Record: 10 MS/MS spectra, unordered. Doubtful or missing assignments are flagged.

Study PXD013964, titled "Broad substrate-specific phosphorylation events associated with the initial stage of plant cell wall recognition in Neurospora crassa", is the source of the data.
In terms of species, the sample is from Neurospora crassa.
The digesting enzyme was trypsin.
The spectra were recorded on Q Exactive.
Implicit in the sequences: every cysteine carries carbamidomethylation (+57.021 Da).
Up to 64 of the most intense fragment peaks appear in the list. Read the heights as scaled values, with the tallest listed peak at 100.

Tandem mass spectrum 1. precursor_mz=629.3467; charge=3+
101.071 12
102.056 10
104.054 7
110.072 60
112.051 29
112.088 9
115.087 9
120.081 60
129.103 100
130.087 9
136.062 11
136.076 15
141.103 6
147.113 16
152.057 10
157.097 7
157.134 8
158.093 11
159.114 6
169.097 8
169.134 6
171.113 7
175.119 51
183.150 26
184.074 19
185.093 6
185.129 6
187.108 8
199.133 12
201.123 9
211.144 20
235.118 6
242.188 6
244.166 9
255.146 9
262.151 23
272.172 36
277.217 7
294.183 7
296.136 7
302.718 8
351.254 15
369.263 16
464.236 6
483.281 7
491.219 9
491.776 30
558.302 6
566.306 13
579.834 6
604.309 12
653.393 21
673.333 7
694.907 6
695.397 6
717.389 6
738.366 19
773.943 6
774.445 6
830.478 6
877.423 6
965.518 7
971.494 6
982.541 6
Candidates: {"KLSAT(ph)PILPPQTDLRR": 0.75, "KLS(ph)ATPILPPQTDLRR": 0.10}
The site of the modification is ambiguous.
Annotated peaks, assuming the first: 101.07 is immonium Q | 112.09 is immonium R-NH3 | 158.09 is y1-NH3 | 175.12 is y1 | 242.19 is b2 | 491.78 is y8++ | 653.39 is y11++ | 694.91 is y12-H3PO4++ | 773.94 is y14-H3PO4++ | 774.45 is y14-H3PO4++ M+1 | 830.48 is y15-H3PO4++ | 965.52 is y8-NH3 | 982.54 is y8

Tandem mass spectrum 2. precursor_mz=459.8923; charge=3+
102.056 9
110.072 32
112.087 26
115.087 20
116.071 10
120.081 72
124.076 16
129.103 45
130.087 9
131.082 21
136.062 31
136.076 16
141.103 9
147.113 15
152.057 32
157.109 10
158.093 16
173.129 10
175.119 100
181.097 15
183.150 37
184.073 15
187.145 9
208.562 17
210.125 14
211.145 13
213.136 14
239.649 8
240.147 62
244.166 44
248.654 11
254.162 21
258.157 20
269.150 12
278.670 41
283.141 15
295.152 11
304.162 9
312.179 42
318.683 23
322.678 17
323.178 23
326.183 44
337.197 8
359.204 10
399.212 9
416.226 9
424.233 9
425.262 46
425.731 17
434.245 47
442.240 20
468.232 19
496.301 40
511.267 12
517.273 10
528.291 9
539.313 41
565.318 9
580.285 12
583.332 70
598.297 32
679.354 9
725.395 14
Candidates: {"RPTSS(ph)SVSALHR": 0.55, "RPTSSS(ph)VSALHR": 0.35, "RPT(ph)SSSVSALHR": 0.05}
The site of the modification is ambiguous.
Annotated peaks, assuming the first: 110.07 is immonium H | 112.09 is immonium R-NH3 | 157.11 is y1-H2O | 158.09 is y1-NH3 | 175.12 is y1 | 213.14 is y3++ | 248.65 is y4++ | 254.16 is b2 | 295.15 is y2-NH3 | 312.18 is y2 | 337.20 is b3-H2O | 424.23 is b4-H2O | 425.26 is y3 | 442.24 is b4 | 496.30 is y4 | 511.27 is b5-H3PO4 | 565.32 is y5-H2O | 583.33 is y5 | 598.30 is b6-H3PO4

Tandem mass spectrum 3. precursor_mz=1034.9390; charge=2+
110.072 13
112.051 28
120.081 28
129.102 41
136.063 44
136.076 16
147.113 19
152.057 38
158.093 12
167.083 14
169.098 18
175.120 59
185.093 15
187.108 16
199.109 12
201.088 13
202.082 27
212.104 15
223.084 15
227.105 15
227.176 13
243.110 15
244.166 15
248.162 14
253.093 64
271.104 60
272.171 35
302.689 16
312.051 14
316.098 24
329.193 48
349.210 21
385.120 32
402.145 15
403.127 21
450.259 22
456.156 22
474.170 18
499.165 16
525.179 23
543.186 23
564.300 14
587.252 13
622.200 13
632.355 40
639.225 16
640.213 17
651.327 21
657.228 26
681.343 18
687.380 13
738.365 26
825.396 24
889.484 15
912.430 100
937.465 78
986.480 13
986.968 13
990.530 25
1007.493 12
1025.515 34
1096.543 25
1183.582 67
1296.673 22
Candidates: {"NSSMDS(ph)AISAISSSSNTTTK": 0.65, "NSS(ph)MDSAISAISSSSNTTTK": 0.30}
The site of the modification is ambiguous.
Annotated peaks, assuming the first: 129.10 is y1-H2O | 147.11 is y1 | 202.08 is b2 | 248.16 is y2 | 271.10 is b3-H2O | 349.21 is y3 | 402.15 is b4-H2O | 403.13 is b4-NH3 | 450.26 is y4 | 564.30 is y5 | 651.33 is y6 | 738.37 is y7 | 825.40 is y8 | 912.43 is y9 | 1007.49 is y10-H2O | 1025.52 is y10 | 1096.54 is y11 | 1183.58 is y12 | 1296.67 is y13

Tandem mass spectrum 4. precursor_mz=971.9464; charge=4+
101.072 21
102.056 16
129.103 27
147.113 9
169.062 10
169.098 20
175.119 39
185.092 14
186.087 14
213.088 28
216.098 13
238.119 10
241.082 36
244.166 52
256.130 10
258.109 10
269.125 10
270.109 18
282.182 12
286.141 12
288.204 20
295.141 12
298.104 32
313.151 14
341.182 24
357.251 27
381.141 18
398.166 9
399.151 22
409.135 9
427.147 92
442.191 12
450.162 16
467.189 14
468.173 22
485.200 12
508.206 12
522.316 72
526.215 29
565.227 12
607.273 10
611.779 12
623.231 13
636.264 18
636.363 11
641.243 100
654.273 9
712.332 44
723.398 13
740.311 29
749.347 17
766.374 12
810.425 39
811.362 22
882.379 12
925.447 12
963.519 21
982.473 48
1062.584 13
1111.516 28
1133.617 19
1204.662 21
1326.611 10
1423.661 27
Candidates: {"QGTESPALATSST(ph)PDKPASLAAGNEPSQEGDSSNPHIR": 0.30, "QGTESPALATSSTPDKPAS(ph)LAAGNEPSQEGDSSNPHIR": 0.15, "QGTESPALATS(ph)STPDKPASLAAGNEPSQEGDSSNPHIR": 0.15, "QGTESPALATSS(ph)TPDKPASLAAGNEPSQEGDSSNPHIR": 0.15}
The site of the modification is ambiguous.
Annotated peaks, assuming the first: 101.07 is a1 | 102.06 is immonium E | 169.06 is b2-NH3 | 175.12 is y1 | 186.09 is b2 | 238.12 is internal SPA-H2O | 256.13 is internal SPA | 269.13 is b3-H2O | 270.11 is b3-NH3 | 282.18 is internal PAL | 288.20 is y2 | 295.14 is internal PSQ-H2O | 313.15 is internal PSQ | 341.18 is internal PDK | 398.17 is b4-H2O | 399.15 is b4-NH3 | 442.19 is internal EPSQ | 485.20 is b5-H2O | 522.32 is y4 | 611.78 is y11-NH3++ | 636.36 is y5 | 654.27 is b7-NH3 | 712.33 is y13++ | 723.40 is y6 | 766.37 is b8-H2O | 810.43 is y7 | 925.45 is y8 | 982.47 is y9 | 1111.52 is y10 | 1326.61 is y12 | 1423.66 is y13

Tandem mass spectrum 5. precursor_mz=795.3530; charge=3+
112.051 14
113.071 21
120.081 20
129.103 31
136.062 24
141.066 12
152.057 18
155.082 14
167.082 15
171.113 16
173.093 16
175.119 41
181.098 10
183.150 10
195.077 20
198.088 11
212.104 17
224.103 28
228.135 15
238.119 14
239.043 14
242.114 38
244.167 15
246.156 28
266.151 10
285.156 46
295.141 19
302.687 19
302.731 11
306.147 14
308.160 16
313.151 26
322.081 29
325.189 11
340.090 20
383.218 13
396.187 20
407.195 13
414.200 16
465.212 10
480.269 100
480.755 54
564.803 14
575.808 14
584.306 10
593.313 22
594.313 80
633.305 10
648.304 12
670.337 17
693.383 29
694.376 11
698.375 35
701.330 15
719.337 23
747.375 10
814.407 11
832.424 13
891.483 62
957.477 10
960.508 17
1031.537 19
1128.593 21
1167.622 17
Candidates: {"S(ph)ATATSFAIGNGPAS(ph)PTVNPHAR": 0.95}
Calculated monoisotopic mass: 2383.0359 Da
Order not fixed by the main ion series: S1-A2, A4-S15, P16-T17
Annotated peaks: 120.08 is immonium F | 141.07 is b2-H3PO4 | 155.08 is internal GP | 171.11 is internal IG | 173.09 is internal AT | 175.12 is y1 | 212.10 is internal NP | 239.04 is b2 | 242.11 is b3-H3PO4 | 246.16 is y2 | 285.16 is internal IGN | 306.15 is internal SFA | 313.15 is b4-H3PO4 | 322.08 is b3-H2O | 340.09 is b3 | 383.22 is y3 | 407.20 is internal ATSF | 414.20 is b5-H3PO4 | 480.27 is y4 | 480.76 is y9-H3PO4++ | 564.80 is y11-H3PO4++ | 593.31 is y12-H3PO4++ | 594.31 is y5 | 633.31 is y12-H2O++ | 648.30 is b7-H3PO4 | 693.38 is y6 | 719.34 is b8-H3PO4 | 832.42 is b9-H3PO4 | 891.48 is y8 | 960.51 is y9-H3PO4 | 1031.54 is y10-H3PO4 | 1128.59 is y11-H3PO4

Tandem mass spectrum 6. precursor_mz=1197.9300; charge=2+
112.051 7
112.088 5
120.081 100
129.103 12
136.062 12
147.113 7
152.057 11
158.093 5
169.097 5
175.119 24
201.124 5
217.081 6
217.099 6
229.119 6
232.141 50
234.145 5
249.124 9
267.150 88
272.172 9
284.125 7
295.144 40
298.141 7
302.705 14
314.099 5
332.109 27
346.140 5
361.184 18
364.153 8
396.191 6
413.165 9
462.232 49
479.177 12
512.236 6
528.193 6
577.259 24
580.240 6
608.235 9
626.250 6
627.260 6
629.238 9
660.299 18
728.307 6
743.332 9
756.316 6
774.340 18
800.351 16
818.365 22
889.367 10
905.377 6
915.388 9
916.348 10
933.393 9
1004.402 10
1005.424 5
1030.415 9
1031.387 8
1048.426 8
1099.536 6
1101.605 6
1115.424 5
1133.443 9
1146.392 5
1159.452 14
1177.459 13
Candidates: {"FFTDDLS(ph)DVEDDGTT(ph)DTEGR": 0.85, "FFTDDLS(ph)DVEDDGT(ph)TDTEGR": 0.10}
The site of the modification is ambiguous.
Calculated monoisotopic mass: 2393.8462 Da
Order not fixed by the main ion series: L6-E10, G13-T15
Annotated peaks, assuming the first: 112.09 is immonium R-NH3 | 120.08 is immonium F | 158.09 is y1-NH3 | 175.12 is y1 | 201.12 is internal DL-CO | 217.08 is internal TD | 229.12 is internal DL | 232.14 is y2 | 249.12 is internal FT | 267.15 is a2 | 295.14 is b2 | 314.10 is internal TDD-H2O | 332.11 is internal TDD | 346.14 is internal FTD-H2O | 361.18 is y3 | 364.15 is internal FTD | 396.19 is b3 | 462.23 is y4 | 479.18 is internal FTDD | 577.26 is y5 | 608.24 is b5-H2O | 626.25 is b5 | 660.30 is y6-H3PO4 | 818.37 is y8-H3PO4 | 916.35 is y8 | 933.39 is y9-H3PO4 | 1031.39 is y9 | 1048.43 is y10-H3PO4 | 1146.39 is y10 | 1177.46 is y11-H3PO4

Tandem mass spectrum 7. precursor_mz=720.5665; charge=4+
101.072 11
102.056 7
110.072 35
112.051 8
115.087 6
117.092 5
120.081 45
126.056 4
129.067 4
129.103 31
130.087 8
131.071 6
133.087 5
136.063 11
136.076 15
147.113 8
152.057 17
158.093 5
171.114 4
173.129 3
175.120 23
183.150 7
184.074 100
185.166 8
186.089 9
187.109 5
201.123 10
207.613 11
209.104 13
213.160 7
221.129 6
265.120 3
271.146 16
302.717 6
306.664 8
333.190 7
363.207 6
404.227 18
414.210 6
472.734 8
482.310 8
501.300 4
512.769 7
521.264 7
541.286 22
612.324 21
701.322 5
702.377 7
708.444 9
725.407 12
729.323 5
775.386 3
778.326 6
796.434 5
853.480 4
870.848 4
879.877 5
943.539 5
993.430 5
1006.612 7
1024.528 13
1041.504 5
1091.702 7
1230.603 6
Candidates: {"S(ph)RTSTDAADRDGAGGGGQDGGGGALAHAASR": 0.40, "SRTS(ph)TDAADRDGAGGGGQDGGGGALAHAASR": 0.25, "SRT(ph)STDAADRDGAGGGGQDGGGGALAHAASR": 0.15, "SRTST(ph)DAADRDGAGGGGQDGGGGALAHAASR": 0.10}
The site of the modification is ambiguous.
Annotated peaks, assuming the first: 101.07 is immonium Q | 110.07 is immonium H | 158.09 is y1-NH3 | 175.12 is y1 | 186.09 is internal GAG | 271.15 is y5++ | 306.66 is y6++ | 333.19 is y3 | 363.21 is y7++ | 404.23 is y4 | 414.21 is b4-H3PO4 | 512.77 is y12++ | 541.29 is y5 | 612.32 is y6 | 701.32 is b7-H3PO4 | 725.41 is y7 | 729.32 is b16-H3PO4++ | 796.43 is y8 | 870.85 is b18++ | 993.43 is b23-H3PO4++ | 1024.53 is y12

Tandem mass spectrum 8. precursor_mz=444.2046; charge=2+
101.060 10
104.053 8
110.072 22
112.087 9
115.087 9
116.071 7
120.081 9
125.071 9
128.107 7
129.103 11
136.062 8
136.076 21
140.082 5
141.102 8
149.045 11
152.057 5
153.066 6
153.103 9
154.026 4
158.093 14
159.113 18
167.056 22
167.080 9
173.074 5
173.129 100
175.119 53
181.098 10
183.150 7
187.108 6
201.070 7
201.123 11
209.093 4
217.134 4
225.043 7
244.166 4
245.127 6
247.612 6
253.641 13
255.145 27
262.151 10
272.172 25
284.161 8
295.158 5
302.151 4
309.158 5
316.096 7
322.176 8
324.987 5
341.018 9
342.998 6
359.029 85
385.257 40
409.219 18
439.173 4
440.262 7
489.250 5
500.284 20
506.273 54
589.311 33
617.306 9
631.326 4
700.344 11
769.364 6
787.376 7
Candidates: {"SIT(ph)PFSR": 0.95, "SLT(ph)PFSR": 0.05}
These differ only by I and L, which have the same mass.
Calculated monoisotopic mass: 886.3950 Da
Order not fixed by the main ion series: S1-I2
Annotated peaks, assuming the first: 112.09 is immonium R-NH3 | 120.08 is immonium F | 158.09 is y1-NH3 | 173.13 is a2 | 175.12 is y1 | 201.12 is b2 | 245.13 is y2-NH3 | 253.64 is y4++ | 262.15 is y2 | 284.16 is b3-H3PO4 | 295.16 is y5-H3PO4++ | 409.22 is y3 | 489.25 is y4-NH3 | 506.27 is y4 | 589.31 is y5-H3PO4

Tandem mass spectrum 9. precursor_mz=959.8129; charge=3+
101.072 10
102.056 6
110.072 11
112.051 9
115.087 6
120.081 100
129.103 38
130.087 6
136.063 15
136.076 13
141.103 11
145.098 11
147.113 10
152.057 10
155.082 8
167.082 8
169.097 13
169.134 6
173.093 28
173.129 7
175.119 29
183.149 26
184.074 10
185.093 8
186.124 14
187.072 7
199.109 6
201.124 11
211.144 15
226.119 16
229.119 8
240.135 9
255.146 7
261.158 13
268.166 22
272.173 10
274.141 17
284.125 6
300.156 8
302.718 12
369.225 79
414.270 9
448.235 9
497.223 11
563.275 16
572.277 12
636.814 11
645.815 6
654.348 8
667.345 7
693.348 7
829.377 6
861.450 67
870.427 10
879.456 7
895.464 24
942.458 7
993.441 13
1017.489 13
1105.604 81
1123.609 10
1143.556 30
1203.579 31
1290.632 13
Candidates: {"TATPIKGEETDFLATVPLPSSSVS(ph)PPR": 0.40, "TATPIKGEETDFLATVPLPSSS(ph)VSPPR": 0.20, "TATPIKGEETDFLATVPLPSS(ph)SVSPPR": 0.15, "TATPIKGEETDFLATVPLPS(ph)SSVSPPR": 0.15}
The site of the modification is ambiguous.
Annotated peaks, assuming the first: 102.06 is immonium E | 120.08 is immonium F | 145.10 is a2 | 155.08 is b2-H2O | 167.08 is internal PS-H2O | 173.09 is b2 | 173.13 is internal TV-CO | 175.12 is y1 | 183.15 is internal PI-CO | 185.09 is internal PS | 186.12 is internal KG | 187.07 is internal GE | 199.11 is internal TP | 201.12 is internal TV | 211.14 is internal PI | 255.15 is y2-NH3 | 261.16 is internal FL | 272.17 is y2 | 274.14 is b3 | 369.23 is y3 | 448.24 is y9-H3PO4++ | 497.22 is y9++ | 563.28 is b11-H2O++ | 572.28 is b11++ | 636.81 is b12-H2O++ | 645.82 is b12++ | 654.35 is internal PIKGEE | 693.35 is b13-H2O++ | 895.46 is y9-H3PO4 | 993.44 is y9 | 1105.60 is y11-H3PO4 | 1143.56 is b11 | 1203.58 is y11 | 1290.63 is b12

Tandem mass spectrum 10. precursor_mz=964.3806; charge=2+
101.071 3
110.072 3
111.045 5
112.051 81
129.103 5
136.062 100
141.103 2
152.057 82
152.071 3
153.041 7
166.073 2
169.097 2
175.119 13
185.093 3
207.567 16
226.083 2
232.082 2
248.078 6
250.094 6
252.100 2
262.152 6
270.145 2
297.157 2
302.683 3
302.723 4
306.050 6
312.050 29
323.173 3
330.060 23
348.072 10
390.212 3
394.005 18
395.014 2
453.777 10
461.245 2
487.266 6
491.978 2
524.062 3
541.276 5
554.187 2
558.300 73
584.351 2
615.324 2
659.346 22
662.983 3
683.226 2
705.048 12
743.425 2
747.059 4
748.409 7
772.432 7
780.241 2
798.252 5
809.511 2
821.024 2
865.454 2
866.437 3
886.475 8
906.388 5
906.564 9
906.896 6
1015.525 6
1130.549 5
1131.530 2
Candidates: {"QGSNS(ph)DEDENLTPAQSR": 0.70, "QGS(ph)NSDEDENLTPAQSR": 0.20}
The site of the modification is ambiguous.
Annotated peaks, assuming the first: 101.07 is a1 | 175.12 is y1 | 262.15 is y2 | 270.15 is internal TPA | 297.16 is internal PAQ | 390.21 is y3 | 461.25 is y4 | 541.28 is y5-NH3 | 558.30 is y5 | 659.35 is y6 | 772.43 is y7 | 886.48 is y8 | 1015.53 is y9 | 1130.55 is y10